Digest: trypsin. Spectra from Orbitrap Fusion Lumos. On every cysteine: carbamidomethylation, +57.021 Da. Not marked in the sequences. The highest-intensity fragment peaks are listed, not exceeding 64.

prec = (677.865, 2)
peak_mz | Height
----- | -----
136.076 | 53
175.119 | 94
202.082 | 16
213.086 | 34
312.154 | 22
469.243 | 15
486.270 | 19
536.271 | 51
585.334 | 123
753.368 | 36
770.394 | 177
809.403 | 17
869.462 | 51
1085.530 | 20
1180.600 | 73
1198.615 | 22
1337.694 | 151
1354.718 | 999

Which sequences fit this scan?
RLWQADVPVDR (very strong, 99%)

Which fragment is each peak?
175.12 = y(1), 312.15 = internal-DVP, 469.24 = y(4)-NH3, 486.27 = y(4), 585.33 = y(5), 753.37 = b(6)-NH3, 770.39 = b(6), 869.46 = b(7), 1085.53 = y(9), 1180.60 = b(10), 1198.62 = y(10), 1354.72 = prec

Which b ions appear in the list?
b6, b7 and b10.

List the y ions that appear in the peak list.
y1, y4, y5, y9 and y10.